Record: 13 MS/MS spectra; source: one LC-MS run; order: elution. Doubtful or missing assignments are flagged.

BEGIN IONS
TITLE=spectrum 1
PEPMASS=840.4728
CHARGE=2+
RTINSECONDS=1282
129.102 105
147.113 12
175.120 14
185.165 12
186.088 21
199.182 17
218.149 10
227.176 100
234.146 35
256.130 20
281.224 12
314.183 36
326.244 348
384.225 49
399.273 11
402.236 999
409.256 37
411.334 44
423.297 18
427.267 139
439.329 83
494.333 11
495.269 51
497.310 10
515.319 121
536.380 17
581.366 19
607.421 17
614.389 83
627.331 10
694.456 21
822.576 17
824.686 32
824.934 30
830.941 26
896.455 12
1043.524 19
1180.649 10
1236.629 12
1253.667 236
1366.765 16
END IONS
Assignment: GQKIPIFSGSGLPHNK
Certainty: fairly confident
PTMs: none; Share of listed intensity explained: 25%; Bond coverage: 7 of 15; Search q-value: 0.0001; Species: Methanococcus maripaludis
What each peak is: 129.102 y1-H2O | 147.113 y1 | 186.088 b2 | 314.183 b3 | 399.273 a4 | 409.256 b4-H2O | 427.267 b4 | 495.269 y4 | 627.331 y12^2 | 896.455 y9 | 1043.524 y10 | 1236.629 y12-NH3 | 1253.667 y12 | 1366.765 y13

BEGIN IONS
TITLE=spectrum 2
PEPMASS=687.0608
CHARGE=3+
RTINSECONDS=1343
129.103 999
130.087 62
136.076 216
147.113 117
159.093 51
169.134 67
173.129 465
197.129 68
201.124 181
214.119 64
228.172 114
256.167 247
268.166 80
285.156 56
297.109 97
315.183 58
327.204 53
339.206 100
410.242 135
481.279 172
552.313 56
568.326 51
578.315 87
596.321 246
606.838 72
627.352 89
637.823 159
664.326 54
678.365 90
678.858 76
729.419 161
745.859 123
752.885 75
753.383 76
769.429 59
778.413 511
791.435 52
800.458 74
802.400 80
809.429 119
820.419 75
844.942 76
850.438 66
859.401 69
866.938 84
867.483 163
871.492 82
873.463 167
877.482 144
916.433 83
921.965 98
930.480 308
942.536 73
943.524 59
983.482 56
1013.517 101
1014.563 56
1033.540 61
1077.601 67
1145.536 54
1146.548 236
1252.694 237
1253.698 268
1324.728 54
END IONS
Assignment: AAIAPVAAAAPAAAAAAPVEEKK
Certainty: fairly confident
PTMs: none; Share of listed intensity explained: 29%; Bond coverage: 8 of 22; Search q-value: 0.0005; Species: Methanococcus maripaludis
What each peak is: 129.103 y1-H2O | 130.087 y1-NH3 | 147.113 y1 | 228.172 a3 | 256.167 b3 | 327.204 b4 | 729.419 y6 | 800.458 y7 | 871.492 y8 | 942.536 y9 | 1252.694 y13 | 1253.698 y13 13C

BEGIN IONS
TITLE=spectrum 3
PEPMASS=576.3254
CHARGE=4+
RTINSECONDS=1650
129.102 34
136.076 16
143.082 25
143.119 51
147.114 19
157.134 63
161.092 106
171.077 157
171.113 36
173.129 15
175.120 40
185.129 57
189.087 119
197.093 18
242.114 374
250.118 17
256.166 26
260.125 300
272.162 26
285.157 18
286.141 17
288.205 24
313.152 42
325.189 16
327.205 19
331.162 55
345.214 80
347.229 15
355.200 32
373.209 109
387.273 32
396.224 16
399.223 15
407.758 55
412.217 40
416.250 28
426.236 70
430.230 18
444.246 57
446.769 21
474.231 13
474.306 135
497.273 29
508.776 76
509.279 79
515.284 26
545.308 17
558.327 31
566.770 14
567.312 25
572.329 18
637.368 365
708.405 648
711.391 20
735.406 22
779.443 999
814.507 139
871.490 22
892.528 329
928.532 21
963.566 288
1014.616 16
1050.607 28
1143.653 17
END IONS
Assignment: VANYIKENNLESIPIKELSK
Certainty: fairly confident
PTMs: none; Share of listed intensity explained: 8%; Bond coverage: 8 of 19; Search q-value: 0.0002; Species: Methanococcus maripaludis
What each peak is: 129.102 y1-H2O | 136.076 imm Y | 143.119 a2 | 147.114 y1 | 171.113 b2 | 285.157 b3 | 347.229 y3 | 407.758 y7^2 | 572.329 y10^2 | 711.391 y18^3 | 814.507 y7 | 871.490 y15^2 | 1014.616 y9 | 1143.653 y10

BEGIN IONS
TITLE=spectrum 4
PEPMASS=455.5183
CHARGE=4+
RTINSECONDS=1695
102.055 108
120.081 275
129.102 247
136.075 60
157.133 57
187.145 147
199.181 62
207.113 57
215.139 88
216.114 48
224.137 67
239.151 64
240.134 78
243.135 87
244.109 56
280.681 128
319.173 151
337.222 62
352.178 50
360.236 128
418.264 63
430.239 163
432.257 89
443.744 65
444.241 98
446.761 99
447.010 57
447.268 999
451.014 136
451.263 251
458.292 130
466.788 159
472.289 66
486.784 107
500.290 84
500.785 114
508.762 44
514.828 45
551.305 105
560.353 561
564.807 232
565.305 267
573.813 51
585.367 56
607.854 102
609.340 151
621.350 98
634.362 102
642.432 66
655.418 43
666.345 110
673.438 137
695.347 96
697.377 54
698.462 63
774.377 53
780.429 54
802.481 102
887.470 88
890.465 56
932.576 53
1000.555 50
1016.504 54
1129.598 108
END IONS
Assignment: QKYGKDAILEILSGRK
Certainty: confident
PTMs: none; Share of listed intensity explained: 64%; Bond coverage: 6 of 15; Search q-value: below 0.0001; Species: Methanococcus maripaludis
What each peak is: 102.055 imm E | 120.081 b2-H2O^2 | 129.102 y1-H2O | 136.075 imm Y | 215.139 int. LE-CO | 224.137 y4^2 | 239.151 b2-H2O | 240.134 b2-NH3 | 243.135 int. LE | 280.681 y5^2 | 337.222 y6^2 | 352.178 b6-NH3^2 | 360.236 y3 | 430.239 y4-NH3 | 443.744 b8-H2O^2 | 447.268 y4 | 451.014 precursor-H2O^4 | 451.263 precursor-NH3^4 | 500.290 b9-H2O^2 | 514.828 y9^2 | 560.353 y5 | 564.807 b10-H2O^2 | 565.305 b10-NH3^2 | 573.813 b10^2 | 621.350 b11-H2O^2 | 673.438 y6 | 774.377 b7-NH3 | 802.481 y7 | 887.470 b8-NH3 | 1000.555 b9-NH3 | 1129.598 b10-NH3

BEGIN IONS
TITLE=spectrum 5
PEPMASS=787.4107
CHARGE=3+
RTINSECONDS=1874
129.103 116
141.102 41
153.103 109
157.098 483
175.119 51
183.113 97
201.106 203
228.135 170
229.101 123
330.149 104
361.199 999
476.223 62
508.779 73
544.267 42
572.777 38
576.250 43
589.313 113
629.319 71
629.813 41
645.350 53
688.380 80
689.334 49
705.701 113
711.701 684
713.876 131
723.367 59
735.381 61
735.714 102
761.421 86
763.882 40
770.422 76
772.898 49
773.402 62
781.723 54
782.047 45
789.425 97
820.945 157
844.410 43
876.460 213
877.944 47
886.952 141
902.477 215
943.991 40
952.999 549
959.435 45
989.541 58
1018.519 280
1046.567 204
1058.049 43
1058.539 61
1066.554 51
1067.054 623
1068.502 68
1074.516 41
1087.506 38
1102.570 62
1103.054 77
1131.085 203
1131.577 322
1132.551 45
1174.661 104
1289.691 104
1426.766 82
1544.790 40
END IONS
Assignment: VGAPMTYTIHDKGLSTVIDWR
Certainty: confident
PTMs: none; Share of listed intensity explained: 78%; Bond coverage: 20 of 20; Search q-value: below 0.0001; Species: Methanococcus maripaludis
What each peak is: 129.103 a2 | 157.098 b2 | 175.119 y1 | 201.106 int. PM-CO | 228.135 b3 | 229.101 int. PM | 330.149 int. PMT | 361.199 y2 | 476.223 y3 | 589.313 y4 | 645.350 y11^2 | 688.380 y5 | 711.701 y18^3 | 713.876 y12^2 | 735.381 y19^3 | 735.714 y19^3 13C | 761.421 y13-H2O^2 | 770.422 y13^2 | 789.425 y6 | 820.945 y14^2 | 876.460 y7 | 877.944 b17-NH3^2 | 902.477 y15^2 | 943.991 y16-H2O^2 | 952.999 y16^2 | 989.541 y8 | 1018.519 y17^2 | 1046.567 y9 | 1058.049 y18-H2O^2 | 1058.539 y18-NH3^2 | 1067.054 y18^2 | 1102.570 y19^2 | 1131.085 y20^2 | 1174.661 y10 | 1289.691 y11 | 1426.766 y12

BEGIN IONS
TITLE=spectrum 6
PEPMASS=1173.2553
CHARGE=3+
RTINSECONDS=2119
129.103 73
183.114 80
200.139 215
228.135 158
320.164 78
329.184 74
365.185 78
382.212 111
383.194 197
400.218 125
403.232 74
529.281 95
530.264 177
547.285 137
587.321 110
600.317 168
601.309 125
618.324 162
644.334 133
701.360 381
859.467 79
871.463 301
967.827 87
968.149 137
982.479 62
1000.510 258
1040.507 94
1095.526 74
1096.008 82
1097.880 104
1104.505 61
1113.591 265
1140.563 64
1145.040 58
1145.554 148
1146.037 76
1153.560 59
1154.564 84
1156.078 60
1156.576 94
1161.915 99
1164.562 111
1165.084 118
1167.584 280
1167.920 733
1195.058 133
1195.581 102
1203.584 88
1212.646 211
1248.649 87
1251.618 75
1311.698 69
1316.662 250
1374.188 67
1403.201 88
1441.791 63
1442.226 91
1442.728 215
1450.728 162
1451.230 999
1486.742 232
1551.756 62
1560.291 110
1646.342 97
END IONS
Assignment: QVTAFAPGNHAINFIDEHDEVVIEGIGGPSGQAK
Certainty: fairly confident
PTMs: none; Share of listed intensity explained: 61%; Bond coverage: 15 of 33; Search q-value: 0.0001; Species: Methanococcus maripaludis
What each peak is: 129.103 y1-H2O | 200.139 a2 | 228.135 b2 | 320.164 int. TAF | 329.184 b3 | 382.212 b4-H2O | 383.194 b4-NH3 | 400.218 b4 | 403.232 y4 | 529.281 b5-H2O | 530.264 b5-NH3 | 547.285 b5 | 587.321 y6 | 600.317 b6-H2O | 601.309 b6-NH3 | 618.324 b6 | 644.334 y7 | 701.360 y8 | 871.463 y10 | 982.479 y11-H2O | 1000.510 y11 | 1113.591 y12 | 1145.040 b21-NH3^2 | 1153.560 b21^2 | 1156.078 y22^2 | 1156.576 y22^2 13C | 1167.584 precursor-NH3^3 | 1167.920 precursor-NH3^3 13C | 1203.584 y23-H2O^2 | 1212.646 y13 | 1316.662 y25^2 | 1442.226 y28-NH3^2 | 1442.728 y28-NH3^2 13C | 1450.728 y28^2

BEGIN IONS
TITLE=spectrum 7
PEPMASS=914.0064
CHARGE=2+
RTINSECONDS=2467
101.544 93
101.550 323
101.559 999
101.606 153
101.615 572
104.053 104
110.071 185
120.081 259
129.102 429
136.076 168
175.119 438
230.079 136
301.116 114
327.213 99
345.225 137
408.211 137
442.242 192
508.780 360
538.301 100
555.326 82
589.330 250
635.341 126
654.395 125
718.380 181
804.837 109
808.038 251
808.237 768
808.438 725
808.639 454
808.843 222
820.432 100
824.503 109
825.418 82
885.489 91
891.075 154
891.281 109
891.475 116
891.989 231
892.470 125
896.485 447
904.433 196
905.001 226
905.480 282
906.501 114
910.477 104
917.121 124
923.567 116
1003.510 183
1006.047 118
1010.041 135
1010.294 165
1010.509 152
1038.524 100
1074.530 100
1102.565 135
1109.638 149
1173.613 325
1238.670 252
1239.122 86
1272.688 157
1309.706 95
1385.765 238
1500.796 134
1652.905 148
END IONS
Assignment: GLRDLVAVVGEEALTER
Certainty: confident
PTMs: none; Share of listed intensity explained: 32%; Bond coverage: 12 of 16; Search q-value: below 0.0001; Species: Methanococcus maripaludis
What each peak is: 175.119 y1 | 327.213 b3 | 442.242 b4 | 538.301 b5-NH3 | 555.326 b5 | 589.330 y5 | 654.395 b6 | 718.380 y6 | 820.432 y15-NH3^2 | 824.503 b8 | 885.489 y16^2 | 904.433 y8 | 905.001 precursor-H2O^2 | 905.480 precursor-NH3^2 | 923.567 b9 | 1003.510 y9 | 1102.565 y10 | 1109.638 b11 | 1173.613 y11 | 1238.670 b12 | 1272.688 y12 | 1309.706 b13 | 1385.765 y13 | 1500.796 y14 | 1652.905 b16

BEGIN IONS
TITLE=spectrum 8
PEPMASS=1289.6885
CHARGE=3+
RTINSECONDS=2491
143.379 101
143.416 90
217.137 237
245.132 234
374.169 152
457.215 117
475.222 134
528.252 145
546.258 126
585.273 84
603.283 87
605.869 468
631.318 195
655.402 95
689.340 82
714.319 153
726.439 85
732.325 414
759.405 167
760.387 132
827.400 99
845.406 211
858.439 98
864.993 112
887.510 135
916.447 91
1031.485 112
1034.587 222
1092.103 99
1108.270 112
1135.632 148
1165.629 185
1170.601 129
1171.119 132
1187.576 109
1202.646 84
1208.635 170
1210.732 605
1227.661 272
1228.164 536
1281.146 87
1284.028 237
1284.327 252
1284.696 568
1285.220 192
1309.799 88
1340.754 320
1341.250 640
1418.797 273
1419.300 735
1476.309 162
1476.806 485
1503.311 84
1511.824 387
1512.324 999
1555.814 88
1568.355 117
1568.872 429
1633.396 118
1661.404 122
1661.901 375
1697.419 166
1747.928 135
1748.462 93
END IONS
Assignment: MLETAGEIADGVLINASNPKDFEAAVPLIKKGAEAAGR
Certainty: fairly confident
PTMs: none; Share of listed intensity explained: 72%; Bond coverage: 17 of 37; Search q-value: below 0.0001; Species: Methanococcus maripaludis
What each peak is: 217.137 a2 | 245.132 b2 | 457.215 b4-H2O | 475.222 b4 | 528.252 b5-H2O | 546.258 b5 | 585.273 b6-H2O | 603.283 b6 | 605.869 y12^2 | 631.318 y7 | 655.402 y13^2 | 714.319 b7-H2O | 726.439 y15^2 | 732.325 b7 | 759.405 y8 | 827.400 b8-H2O | 845.406 b8 | 887.510 y9 | 916.447 b9 | 1031.485 b10 | 1034.587 y20^2 | 1187.576 b12 | 1210.732 y12 | 1227.661 y24^2 | 1228.164 y24^2 13C | 1284.028 precursor-NH3^3 | 1309.799 y13 | 1340.754 y26^2 | 1341.250 y26^2 13C | 1418.797 y28^2 | 1419.300 y28^2 13C | 1476.309 y29^2 | 1476.806 y29^2 13C | 1503.311 y30-NH3^2 | 1511.824 y30^2 | 1512.324 y30^2 13C | 1568.355 y31^2 | 1661.404 y33^2 | 1661.901 y33^2 13C

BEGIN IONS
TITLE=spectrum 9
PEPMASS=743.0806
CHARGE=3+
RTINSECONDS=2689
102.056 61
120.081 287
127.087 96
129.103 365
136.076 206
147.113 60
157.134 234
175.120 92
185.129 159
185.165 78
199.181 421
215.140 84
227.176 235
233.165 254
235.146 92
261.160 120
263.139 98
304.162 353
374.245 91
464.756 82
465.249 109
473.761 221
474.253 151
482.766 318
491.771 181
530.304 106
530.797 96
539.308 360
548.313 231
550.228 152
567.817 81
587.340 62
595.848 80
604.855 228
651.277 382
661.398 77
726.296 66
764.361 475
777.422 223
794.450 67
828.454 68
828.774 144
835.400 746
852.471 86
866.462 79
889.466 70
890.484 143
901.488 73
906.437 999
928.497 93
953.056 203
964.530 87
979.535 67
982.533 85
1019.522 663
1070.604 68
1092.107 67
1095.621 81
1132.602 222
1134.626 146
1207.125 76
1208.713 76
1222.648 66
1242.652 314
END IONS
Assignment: QIKNPNVSTLLIAAITMDER
Certainty: confident
PTMs: none; Share of listed intensity explained: 62%; Bond coverage: 11 of 19; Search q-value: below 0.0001; Species: Methanococcus maripaludis
What each peak is: 102.056 imm E | 157.134 int. IA-CO | 175.120 y1 | 185.129 int. IA | 199.181 int. LL-CO | 215.140 int. TL | 227.176 int. LL | 304.162 y2 | 482.766 b9-H2O^2 | 491.771 b9^2 | 539.308 b10-H2O^2 | 548.313 b10^2 | 550.228 y4 | 595.848 b11-H2O^2 | 604.855 b11^2 | 651.277 y5 | 661.398 b12^2 | 764.361 y6 | 777.422 b7-NH3 | 794.450 b7 | 835.400 y7 | 906.437 y8 | 964.530 b9-H2O | 982.533 b9 | 1019.522 y9 | 1095.621 b10 | 1132.602 y10 | 1208.713 b11

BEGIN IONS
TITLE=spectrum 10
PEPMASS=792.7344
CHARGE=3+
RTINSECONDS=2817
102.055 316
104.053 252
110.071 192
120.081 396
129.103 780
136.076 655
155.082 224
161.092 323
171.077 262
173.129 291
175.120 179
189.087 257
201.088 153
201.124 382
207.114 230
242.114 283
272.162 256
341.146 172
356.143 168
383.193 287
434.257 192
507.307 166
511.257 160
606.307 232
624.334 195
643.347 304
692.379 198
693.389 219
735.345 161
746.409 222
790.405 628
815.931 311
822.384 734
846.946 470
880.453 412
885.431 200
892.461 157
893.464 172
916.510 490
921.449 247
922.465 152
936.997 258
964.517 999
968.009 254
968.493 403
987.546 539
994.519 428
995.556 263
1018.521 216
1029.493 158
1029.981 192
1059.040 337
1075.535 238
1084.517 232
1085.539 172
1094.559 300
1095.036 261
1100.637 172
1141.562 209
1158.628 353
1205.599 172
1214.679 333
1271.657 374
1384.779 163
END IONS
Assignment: TSAEDLEMDIIYDVAHNIAKK
Certainty: fairly confident
PTMs: none; Share of listed intensity explained: 33%; Bond coverage: 9 of 20; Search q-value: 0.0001; Species: Methanococcus maripaludis
What each peak is: 102.055 imm E | 104.053 imm M | 110.071 imm H | 129.103 y1-H2O | 136.076 imm Y | 161.092 a2 | 171.077 b2-H2O | 189.087 b2 | 242.114 b3-H2O | 815.931 y14^2 | 880.453 y15^2 | 936.997 y16^2 | 994.519 y17^2 | 995.556 y9 | 1059.040 y18^2 | 1085.539 y19-H2O^2 | 1094.559 y19^2 | 1158.628 y10 | 1384.779 y12
Likely interfering peptide: TVAVNLAGIEGTLAAGK [z=2] - 201.124 b2 | 272.162 b3 | 746.409 y8 | 916.510 y10 | 987.546 y11 | 1100.637 y12 | 1214.679 y13

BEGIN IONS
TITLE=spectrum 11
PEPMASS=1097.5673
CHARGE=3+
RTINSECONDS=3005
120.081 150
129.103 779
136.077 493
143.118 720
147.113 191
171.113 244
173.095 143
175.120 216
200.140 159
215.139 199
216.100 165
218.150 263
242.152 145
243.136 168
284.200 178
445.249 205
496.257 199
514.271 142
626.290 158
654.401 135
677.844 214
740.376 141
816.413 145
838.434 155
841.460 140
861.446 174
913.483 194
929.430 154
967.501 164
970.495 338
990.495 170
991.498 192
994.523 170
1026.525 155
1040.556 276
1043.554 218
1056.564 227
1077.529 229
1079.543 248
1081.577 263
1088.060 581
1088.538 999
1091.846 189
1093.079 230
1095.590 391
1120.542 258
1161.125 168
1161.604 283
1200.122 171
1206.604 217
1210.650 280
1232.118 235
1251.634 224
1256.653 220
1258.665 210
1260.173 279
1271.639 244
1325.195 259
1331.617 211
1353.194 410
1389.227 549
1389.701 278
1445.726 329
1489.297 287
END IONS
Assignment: AGNASLEEVVMSLKSLYDIETGIDTEKLHK
Certainty: fairly confident
PTMs: none; Share of listed intensity explained: 30%; Bond coverage: 9 of 29; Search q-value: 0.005; Species: Methanococcus maripaludis
What each peak is: 129.103 y1-H2O | 136.077 imm Y | 147.113 y1 | 496.257 b6-H2O | 514.271 b6 | 626.290 b7-NH3 | 654.401 y5 | 970.495 b10 | 1040.556 y9 | 1043.554 y18-NH3^2 | 1095.590 y19^2 | 1161.125 y20^2 | 1210.650 y21^2 | 1260.173 y22^2 | 1389.227 y24^2 | 1489.297 y26^2

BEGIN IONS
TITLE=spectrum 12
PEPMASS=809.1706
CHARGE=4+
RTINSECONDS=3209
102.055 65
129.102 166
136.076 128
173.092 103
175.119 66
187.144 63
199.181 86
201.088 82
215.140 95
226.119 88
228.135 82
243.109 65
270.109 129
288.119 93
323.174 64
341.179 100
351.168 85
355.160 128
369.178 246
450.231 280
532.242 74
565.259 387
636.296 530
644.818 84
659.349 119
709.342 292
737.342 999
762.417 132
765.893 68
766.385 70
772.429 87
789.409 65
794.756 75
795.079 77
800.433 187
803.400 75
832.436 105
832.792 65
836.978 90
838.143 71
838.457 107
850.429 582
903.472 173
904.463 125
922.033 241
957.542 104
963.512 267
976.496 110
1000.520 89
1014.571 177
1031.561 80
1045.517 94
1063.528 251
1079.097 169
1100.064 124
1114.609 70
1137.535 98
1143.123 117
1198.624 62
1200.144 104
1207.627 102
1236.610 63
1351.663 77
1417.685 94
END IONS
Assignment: EASVYTGITIAEYFRDQGLGVLLTADSTSR
Certainty: fairly confident
PTMs: none; Share of listed intensity explained: 47%; Bond coverage: 10 of 29; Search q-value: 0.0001; Species: Methanococcus maripaludis
What each peak is: 102.055 a1 | 136.076 imm Y | 173.092 a2 | 175.119 y1 | 187.144 int. IT-CO | 201.088 b2 | 215.140 int. IT | 270.109 b3-H2O | 288.119 b3 | 369.178 y7^2 | 450.231 y4 | 532.242 b5-H2O | 565.259 y5 | 636.296 y6 | 737.342 y7 | 803.400 b8-H2O | 850.429 y8 | 963.512 y9 | 1100.064 y20^2
Likely interfering peptide: LGGIYTHAYSPQEILNGAENAGLSIKEALKMLNEAGLR [z=5] - 228.135 b3 | 659.349 y6 | 772.429 y7 | 903.472 y8 | 976.496 b9 | 1063.528 b10 | 1417.685 b13

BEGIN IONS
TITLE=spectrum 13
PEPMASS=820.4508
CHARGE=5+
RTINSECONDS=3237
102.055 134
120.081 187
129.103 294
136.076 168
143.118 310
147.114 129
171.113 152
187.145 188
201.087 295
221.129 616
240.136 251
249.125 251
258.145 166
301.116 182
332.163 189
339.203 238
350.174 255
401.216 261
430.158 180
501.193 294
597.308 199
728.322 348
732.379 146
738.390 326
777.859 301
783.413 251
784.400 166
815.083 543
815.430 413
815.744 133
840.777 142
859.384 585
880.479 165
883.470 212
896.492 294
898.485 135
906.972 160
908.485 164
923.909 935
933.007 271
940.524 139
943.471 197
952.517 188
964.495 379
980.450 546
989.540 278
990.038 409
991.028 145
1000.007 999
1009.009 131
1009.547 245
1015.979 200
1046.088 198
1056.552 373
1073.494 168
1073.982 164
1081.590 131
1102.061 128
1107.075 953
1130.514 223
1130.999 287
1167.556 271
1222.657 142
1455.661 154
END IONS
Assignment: GISVLIEKPIADTIENANEIIAEAEKNNVILSVGHVER
Certainty: tentative
What each peak is: 102.055 imm E | 143.118 a2 | 171.113 b2 | 240.136 b3-H2O | 258.145 b3 | 339.203 b4-H2O | 597.308 y5 | 783.413 y7 | 883.470 y24^3 | 896.492 y8 | 933.007 y17^2 | 989.540 y18^2 | 990.038 y18^2 13C | 1046.088 y19^2

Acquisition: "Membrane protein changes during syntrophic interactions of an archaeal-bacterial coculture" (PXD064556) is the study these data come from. Species in the dataset: Nitratidesulfovibrio vulgaris str. Hildenborough and Methanococcus maripaludis S2. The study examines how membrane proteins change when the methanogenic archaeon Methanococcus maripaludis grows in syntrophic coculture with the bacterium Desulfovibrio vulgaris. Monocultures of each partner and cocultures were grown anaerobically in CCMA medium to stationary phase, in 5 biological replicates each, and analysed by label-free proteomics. Sample details: treatment: monoculture; material: whole cells; medium: CCMA medium, anaerobic, 37 °C; time: stationary phase. The protease here was trypsin. Acquisition: HCD on Orbitrap Exploris 480.